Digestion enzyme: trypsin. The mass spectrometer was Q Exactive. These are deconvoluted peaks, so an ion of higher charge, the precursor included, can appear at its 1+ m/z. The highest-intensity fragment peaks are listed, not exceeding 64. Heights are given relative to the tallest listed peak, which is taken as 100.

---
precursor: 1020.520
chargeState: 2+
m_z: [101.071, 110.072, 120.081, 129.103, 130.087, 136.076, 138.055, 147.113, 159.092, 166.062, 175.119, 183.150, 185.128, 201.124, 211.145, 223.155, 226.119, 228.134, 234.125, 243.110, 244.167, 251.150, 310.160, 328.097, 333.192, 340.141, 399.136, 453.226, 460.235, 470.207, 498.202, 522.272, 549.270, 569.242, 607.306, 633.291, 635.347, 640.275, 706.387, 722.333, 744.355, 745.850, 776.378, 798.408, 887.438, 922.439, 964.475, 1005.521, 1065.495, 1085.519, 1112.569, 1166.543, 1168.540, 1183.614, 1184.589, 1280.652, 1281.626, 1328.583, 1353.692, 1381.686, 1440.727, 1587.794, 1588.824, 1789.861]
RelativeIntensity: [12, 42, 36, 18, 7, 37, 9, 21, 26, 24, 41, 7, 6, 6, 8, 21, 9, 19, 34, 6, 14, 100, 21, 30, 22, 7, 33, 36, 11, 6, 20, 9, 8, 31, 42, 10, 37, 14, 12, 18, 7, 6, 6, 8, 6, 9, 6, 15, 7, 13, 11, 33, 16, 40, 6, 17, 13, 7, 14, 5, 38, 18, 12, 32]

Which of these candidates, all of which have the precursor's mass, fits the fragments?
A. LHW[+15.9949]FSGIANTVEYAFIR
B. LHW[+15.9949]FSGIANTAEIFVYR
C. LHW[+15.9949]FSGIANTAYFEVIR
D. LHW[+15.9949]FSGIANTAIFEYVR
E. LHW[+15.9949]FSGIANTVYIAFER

Answer: E (LHW[+15.9949]FSGIANTVYIAFER).

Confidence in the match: 0.90
Fragment matches:
- 251.150: b2
- 110.072: imm. H
- 175.119: y1
- 1183.614: y10
- 1440.727: y13
- 136.076: imm. Y
- 635.347: y5
- 453.226: b3
- 120.081: imm. F
- 1789.861: y15
- 159.092: imm. W
- 223.155: a2
- 1587.794: y14
- 1353.692: y12
- 1112.569: y9
- 522.272: y4
- 798.408: y6
- 340.141: internal-HW[+15.9949]
- 744.355: b6
- 201.124: internal-TV
- 185.128: internal-IA